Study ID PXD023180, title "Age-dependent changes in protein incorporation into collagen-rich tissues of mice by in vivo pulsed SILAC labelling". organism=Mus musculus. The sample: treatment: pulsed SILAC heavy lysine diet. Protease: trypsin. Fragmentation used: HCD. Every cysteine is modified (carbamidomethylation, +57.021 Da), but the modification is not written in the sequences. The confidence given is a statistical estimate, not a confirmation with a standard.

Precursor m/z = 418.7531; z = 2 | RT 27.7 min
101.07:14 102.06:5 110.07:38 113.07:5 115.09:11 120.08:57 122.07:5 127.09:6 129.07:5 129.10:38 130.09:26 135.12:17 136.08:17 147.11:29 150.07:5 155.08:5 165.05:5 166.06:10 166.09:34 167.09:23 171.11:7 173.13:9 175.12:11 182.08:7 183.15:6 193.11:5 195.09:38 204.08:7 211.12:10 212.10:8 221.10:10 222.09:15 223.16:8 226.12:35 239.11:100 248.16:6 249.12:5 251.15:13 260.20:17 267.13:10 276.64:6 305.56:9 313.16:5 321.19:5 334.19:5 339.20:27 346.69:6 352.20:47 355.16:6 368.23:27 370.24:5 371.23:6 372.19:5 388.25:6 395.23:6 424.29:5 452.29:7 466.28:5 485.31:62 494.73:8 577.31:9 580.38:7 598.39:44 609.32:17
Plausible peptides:
1. THLPQIK (0.99)
Modifications: none
Elemental formula: C38H65N11O10
Mass error: +0.1 ppm
Bonds covered: 6 of 6
Source protein: Matrix extracellular phosphoglycoprotein (Mepe, Q8K4L6)
Measured neutral mass: 835.492 Da
Peptide ends: one end was not made by the enzyme
Order not fixed by the main ion series: none
Peak annotations:
mz,ion
101.07,immonium Q
110.07,immonium H
129.10,y1-H2O
130.09,y1-NH3
147.11,y1
211.12,a2
221.10,b2-H2O
223.16,HL-CO internal
226.12,PQ internal
239.11,b2
251.15,HL internal
260.20,y2
334.19,b3-H2O
339.20,LPQ internal
352.20,b3
368.23,y6^2
370.24,y3-H2O
371.23,y3-NH3
388.25,y3
452.29,LPQI internal
485.31,y4
577.31,b5
598.39,y5